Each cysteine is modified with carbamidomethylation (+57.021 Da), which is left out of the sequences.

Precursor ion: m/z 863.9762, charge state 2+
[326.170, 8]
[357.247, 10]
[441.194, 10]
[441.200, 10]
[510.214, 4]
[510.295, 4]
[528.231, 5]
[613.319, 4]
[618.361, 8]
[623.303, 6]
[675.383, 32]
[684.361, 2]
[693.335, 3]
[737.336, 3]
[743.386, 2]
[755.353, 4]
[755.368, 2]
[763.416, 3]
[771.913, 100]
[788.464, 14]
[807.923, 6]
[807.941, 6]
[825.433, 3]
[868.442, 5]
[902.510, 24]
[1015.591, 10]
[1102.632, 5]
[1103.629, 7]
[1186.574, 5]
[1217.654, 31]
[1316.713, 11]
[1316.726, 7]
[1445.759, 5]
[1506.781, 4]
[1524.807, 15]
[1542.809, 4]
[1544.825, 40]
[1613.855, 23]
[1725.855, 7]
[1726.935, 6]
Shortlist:
1) IAPEVDSLNIGGGFPIK [99%]
PTMs: none | Error: +4.5 ppm | Bonds covered: 12 of 16 | Source protein: Arginine decarboxylase (D1631_07150, A0A3M7THP4) | Order not shown by the fragments: G12-F14, P15-K17
Marked peaks:
[326.170, 8] "int. PEV"
[357.247, 10] "y3"
[441.194, 10] "?"
[441.200, 10] "int. PEVD"
[510.214, 4] "?"
[510.295, 4] "b5"
[528.231, 5] "int. PEVDS"
[613.319, 4] "?"
[618.361, 8] "y6"
[623.303, 6] "?"
[675.383, 32] "y7"
[684.361, 2] "?"
[693.335, 3] "?"
[737.336, 3] "?"
[743.386, 2] "?"
[755.353, 4] "?"
[755.368, 2] "?"
[763.416, 3] "?"
[771.913, 100] "y15++"
[788.464, 14] "y8"
[807.923, 6] "?"
[807.941, 6] "?"
[825.433, 3] "b8"
[868.442, 5] "?"
[902.510, 24] "y9"
[1015.591, 10] "y10"
[1102.632, 5] "y11"
[1103.629, 7] "?"
[1186.574, 5] "?"
[1217.654, 31] "y12"
[1316.713, 11] "?"
[1316.726, 7] "y13"
[1445.759, 5] "y14"
[1506.781, 4] "?"
[1524.807, 15] "y15-H2O"
[1542.809, 4] "y15"
[1544.825, 40] "?"
[1613.855, 23] "y16"
[1725.855, 7] "?"
[1726.935, 6] "prec"

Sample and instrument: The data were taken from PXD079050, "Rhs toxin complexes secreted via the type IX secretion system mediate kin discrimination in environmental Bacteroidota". The specimen is from Chryseobacterium nematophagum. The enzyme used for digestion was trypsin. Measured on timsTOF HT.